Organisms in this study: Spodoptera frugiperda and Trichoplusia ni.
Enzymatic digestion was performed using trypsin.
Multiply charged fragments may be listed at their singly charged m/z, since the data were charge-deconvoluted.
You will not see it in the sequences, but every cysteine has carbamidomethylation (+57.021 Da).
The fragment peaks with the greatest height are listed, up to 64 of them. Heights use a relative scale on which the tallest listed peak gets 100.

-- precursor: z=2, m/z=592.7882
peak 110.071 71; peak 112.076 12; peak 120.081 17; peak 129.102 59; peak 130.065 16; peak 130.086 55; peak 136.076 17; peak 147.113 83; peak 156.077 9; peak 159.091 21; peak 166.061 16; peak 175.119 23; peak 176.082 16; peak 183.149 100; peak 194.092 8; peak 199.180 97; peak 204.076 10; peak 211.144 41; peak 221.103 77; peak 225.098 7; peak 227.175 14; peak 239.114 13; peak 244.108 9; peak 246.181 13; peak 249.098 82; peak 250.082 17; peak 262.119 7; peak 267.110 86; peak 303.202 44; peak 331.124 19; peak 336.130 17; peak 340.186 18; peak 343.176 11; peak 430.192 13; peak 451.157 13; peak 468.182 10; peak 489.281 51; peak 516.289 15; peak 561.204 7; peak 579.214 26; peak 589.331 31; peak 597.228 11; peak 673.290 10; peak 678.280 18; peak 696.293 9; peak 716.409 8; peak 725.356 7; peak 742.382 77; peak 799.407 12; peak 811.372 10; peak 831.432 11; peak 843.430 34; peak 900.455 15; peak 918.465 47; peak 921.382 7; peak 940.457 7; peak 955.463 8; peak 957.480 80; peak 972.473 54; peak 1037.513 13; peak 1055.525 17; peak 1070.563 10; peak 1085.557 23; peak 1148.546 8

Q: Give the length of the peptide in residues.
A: Length: 10 residues.

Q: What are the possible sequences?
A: EHSDQVWGVK 99%

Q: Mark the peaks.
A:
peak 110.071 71 [immonium H]; peak 112.076 12 [?]; peak 120.081 17 [?]; peak 129.102 59 [y1-H2O]; peak 130.065 16 [?]; peak 130.086 55 [y1-NH3]; peak 136.076 17 [?]; peak 147.113 83 [y1]; peak 156.077 9 [?]; peak 159.091 21 [immonium W]; peak 166.061 16 [?]; peak 175.119 23 [?]; peak 176.082 16 [?]; peak 183.149 100 [?]; peak 194.092 8 [?]; peak 199.180 97 [?]; peak 204.076 10 [?]; peak 211.144 41 [?]; peak 221.103 77 [?]; peak 225.098 7 [internal HS]; peak 227.175 14 [?]; peak 239.114 13 [a2]; peak 244.108 9 [internal WG]; peak 246.181 13 [y2]; peak 249.098 82 [b2-H2O]; peak 250.082 17 [?]; peak 262.119 7 [?]; peak 267.110 86 [b2]; peak 303.202 44 [y3]; peak 331.124 19 [internal SDQ]; peak 336.130 17 [b3-H2O]; peak 340.186 18 [?]; peak 343.176 11 [internal VWG]; peak 430.192 13 [internal SDQV]; peak 451.157 13 [b4-H2O]; peak 468.182 10 [internal HSDQ]; peak 489.281 51 [y4]; peak 516.289 15 [?]; peak 561.204 7 [?]; peak 579.214 26 [b5-H2O]; peak 589.331 31 [?]; peak 597.228 11 [b5]; peak 673.290 10 [?]; peak 678.280 18 [b6-H2O]; peak 696.293 9 [b6]; peak 716.409 8 [y6]; peak 725.356 7 [?]; peak 742.382 77 [?]; peak 799.407 12 [?]; peak 811.372 10 [?]; peak 831.432 11 [y7]; peak 843.430 34 [?]; peak 900.455 15 [y8-H2O]; peak 918.465 47 [y8]; peak 921.382 7 [b8-H2O]; peak 940.457 7 [?]; peak 955.463 8 [?]; peak 957.480 80 [?]; peak 972.473 54 [?]; peak 1037.513 13 [y9-H2O]; peak 1055.525 17 [y9]; peak 1070.563 10 [?]; peak 1085.557 23 [?]; peak 1148.546 8 [?]

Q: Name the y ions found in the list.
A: y1, y2, y3, y4, y6, y7, y8 and y9.